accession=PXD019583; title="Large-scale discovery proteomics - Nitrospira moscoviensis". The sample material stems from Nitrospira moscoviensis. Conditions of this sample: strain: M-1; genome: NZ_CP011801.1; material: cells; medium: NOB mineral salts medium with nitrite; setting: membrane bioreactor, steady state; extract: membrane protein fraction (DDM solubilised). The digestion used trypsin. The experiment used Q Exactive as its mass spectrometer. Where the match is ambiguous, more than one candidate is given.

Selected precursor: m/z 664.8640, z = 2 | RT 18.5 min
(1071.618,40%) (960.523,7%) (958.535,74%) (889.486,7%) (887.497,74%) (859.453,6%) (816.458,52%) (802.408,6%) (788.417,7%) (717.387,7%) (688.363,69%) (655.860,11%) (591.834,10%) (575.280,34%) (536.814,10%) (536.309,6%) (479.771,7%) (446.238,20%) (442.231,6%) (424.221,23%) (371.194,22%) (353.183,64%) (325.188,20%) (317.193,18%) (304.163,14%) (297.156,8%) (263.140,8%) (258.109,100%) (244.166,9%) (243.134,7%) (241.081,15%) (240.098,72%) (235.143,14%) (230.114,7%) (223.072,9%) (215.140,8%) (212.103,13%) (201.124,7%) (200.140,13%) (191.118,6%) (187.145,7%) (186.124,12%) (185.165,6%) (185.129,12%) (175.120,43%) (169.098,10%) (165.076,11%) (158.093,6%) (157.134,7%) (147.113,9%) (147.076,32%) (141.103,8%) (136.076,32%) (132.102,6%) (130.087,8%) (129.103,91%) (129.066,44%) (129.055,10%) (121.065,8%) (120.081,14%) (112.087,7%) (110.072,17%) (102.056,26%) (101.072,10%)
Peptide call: EQLAAKLEEAAR, 0.99
Mass error: +2.9 ppm
Share of listed intensity explained: 64%
Bonds covered: 9 of 11
Protein: OmpA-like domain-containing protein (NITMOv2_2507, A0A0K2GD97)
Precursor neutral mass: 1327.713 Da
Residues whose order the peaks leave open: E1-Q2
Annotated peaks: y1 175.120, y3 317.193, y4 446.238, y5 575.280, y6 688.363, y7 816.458, y8 887.497, y9 958.535, y9++ 479.771, y10 1071.618, y10++ 536.309, b2 258.109, b3 371.194, b4 442.231, y1-NH3 158.093, y11-NH3++ 591.834, b2-H2O 240.098, b2-NH3 241.081, b3-H2O 353.183, b4-H2O 424.221, a1 102.056, a2 230.114, precursor-H2O++ 655.860, internal LA-CO 157.134, internal LA 185.129, internal AK 200.140, internal LE-CO 215.140, internal LE 243.134, imm(Q) 101.072, imm(R-NH3) 112.087